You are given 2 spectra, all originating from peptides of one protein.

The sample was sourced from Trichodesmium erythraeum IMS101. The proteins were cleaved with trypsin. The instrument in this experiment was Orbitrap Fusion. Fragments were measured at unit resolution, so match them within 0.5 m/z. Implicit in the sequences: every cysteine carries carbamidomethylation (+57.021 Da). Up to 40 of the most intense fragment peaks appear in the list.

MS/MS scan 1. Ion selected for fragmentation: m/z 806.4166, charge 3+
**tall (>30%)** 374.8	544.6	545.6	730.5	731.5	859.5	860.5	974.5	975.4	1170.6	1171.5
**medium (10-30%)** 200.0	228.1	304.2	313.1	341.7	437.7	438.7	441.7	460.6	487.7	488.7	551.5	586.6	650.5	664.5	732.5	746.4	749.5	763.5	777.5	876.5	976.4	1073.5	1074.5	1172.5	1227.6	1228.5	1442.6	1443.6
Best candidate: LINYCLVVGGTGPVDEWGIAGAR
Confidence: firm, 99%
Not ruled out: n/a
Assignments: y2-18 at 228.1, y9^2 or y5 at 487.7, y6 at 544.6, y6 isotope at 545.6, y7 at 730.5, y7 isotope at 731.5, a6 at 749.5, b6 at 777.5, y8 at 859.5, y8 isotope at 860.5, b7 at 876.5, y9 at 974.5, y9 isotope at 975.4, y10 at 1073.5, y10 isotope at 1074.5, y11 at 1170.6, y11 isotope at 1171.5, y12 at 1227.6, y12 isotope at 1228.5, y15 at 1442.6, b14 at 1443.6

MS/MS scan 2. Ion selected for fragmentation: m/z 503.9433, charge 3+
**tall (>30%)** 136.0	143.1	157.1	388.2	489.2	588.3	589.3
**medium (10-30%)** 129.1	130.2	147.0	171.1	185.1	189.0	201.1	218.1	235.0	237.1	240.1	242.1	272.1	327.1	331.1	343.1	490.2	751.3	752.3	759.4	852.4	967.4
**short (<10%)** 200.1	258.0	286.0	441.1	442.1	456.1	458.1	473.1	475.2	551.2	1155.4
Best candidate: ALGISTDTYVTGLAK
Confidence: firm, 99%
Not ruled out: n/a
Assignments: y1-18 at 129.1, immonium Y at 136.0, y1 at 147.0, a2 at 157.1, b2 at 185.1, y2-18 at 200.1, y2-17 at 201.1, y2 at 218.1, b3 at 242.1, b6^2 at 272.1, a4 at 327.1, y3 at 331.1, y4 at 388.2, y9-18^2 at 475.2, y5 at 489.2, y5 isotope at 490.2, y6 at 588.3, y6 isotope at 589.3, y7 at 751.3, b8 at 759.4, y8 at 852.4, y9 at 967.4, y11 at 1155.4

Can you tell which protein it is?
Phycobilisome protein (Tery_0983, Q117G1).

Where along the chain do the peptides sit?
LINYCLVVGGTGPVDEWGIAGAR (90-112), ALGISTDTYVTGLAK (117-131).

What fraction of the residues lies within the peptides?
38/162 residues (23%).